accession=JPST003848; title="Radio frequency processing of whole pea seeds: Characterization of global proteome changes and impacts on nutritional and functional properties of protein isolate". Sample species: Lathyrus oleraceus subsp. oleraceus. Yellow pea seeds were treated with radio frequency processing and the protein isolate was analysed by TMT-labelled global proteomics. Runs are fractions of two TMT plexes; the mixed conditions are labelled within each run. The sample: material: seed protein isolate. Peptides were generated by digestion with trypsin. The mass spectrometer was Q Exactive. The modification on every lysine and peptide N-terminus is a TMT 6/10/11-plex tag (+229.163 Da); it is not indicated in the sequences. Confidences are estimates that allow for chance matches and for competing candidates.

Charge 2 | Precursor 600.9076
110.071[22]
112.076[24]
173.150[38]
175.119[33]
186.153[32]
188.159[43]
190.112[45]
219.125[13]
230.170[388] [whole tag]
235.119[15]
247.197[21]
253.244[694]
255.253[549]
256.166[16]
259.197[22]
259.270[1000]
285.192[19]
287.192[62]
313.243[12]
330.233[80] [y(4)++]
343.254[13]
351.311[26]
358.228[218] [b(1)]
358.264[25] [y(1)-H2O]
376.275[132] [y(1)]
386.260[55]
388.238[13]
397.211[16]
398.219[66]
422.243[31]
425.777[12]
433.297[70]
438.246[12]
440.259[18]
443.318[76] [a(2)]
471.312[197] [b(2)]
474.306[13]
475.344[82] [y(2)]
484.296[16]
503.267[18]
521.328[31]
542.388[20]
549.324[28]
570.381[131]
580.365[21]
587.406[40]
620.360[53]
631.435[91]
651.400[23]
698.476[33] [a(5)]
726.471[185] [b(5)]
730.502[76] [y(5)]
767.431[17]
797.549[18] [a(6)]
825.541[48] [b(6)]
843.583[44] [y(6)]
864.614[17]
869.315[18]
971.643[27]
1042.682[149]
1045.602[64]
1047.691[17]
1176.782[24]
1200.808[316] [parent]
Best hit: QLAIAVK, 95%
PTMs: only the fixed ones
Error: -0.1 ppm
Share of listed intensity explained: 33%
Cleavages seen: 5 of 6
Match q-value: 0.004
From protein: Rab3GAP catalytic subunit conserved domain-containing protein (KIW84_054916, A0A9D5AF53)
Protein positions: 151-157